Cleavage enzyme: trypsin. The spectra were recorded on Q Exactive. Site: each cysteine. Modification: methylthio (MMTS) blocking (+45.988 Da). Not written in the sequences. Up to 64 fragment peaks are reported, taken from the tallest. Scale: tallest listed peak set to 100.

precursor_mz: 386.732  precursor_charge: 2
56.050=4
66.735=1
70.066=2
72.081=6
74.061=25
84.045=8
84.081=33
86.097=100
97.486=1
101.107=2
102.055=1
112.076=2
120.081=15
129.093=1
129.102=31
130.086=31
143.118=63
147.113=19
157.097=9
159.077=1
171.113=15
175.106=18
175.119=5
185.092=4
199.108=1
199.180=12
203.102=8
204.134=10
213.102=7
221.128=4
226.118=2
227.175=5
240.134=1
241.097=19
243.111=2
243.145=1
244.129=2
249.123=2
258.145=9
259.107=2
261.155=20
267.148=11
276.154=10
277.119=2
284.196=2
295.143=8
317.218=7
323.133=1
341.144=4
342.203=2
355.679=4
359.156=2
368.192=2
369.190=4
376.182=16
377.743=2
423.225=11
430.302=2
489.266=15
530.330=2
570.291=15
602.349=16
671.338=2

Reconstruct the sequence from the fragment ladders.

Converting the precursor at m/z 386.732 (2+) to neutral mass gives 771.449 Da.

Beginning at water plus a proton (19.018), read the y ions from the C-terminus:
y1 147.113: +128.095 = K
y2 261.155: +114.042 = N
y3 376.182: +115.027 = D
y4 489.266: +113.084 = L/I
y5 602.349: +113.083 = L/I
The whole peptide (MH+) lies 170.11 above the last y ion, matching a gap that may be A + V, or G + L/I (this step gives no order)

Beginning at a proton (1.007), read the b ions from the N-terminus:
b2 171.113: +170.106 = a gap that may be A + V, or G + L/I (this step gives no order)
b3 284.196: +113.083 = L/I

So far the sequence reads <170.106>LLDNK, with masses in place of the unread parts. Leu and Ile weigh the same, so both are written L.

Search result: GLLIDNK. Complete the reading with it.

GL accounts for the 170.106 gap (calc. 170.106).
Total: 771.449 Da calculated, 771.449 Da from the precursor.

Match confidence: firm
Peak labels: Imm-K-NH3 (84.081); Imm-L/I (86.097); Imm-K (101.107); y1-H2O (129.102); y1-NH3 (130.086); a2 (143.118); y1 (147.113); b2 (171.113); int(LL-CO) (199.180); int(LL) (227.175); y2-H2O (243.145); y2-NH3 (244.129); y2 (261.155); b3 (284.196); int(LID) (342.203); y3-NH3 (359.156); y3 (376.182); y4 (489.266); y5 (602.349)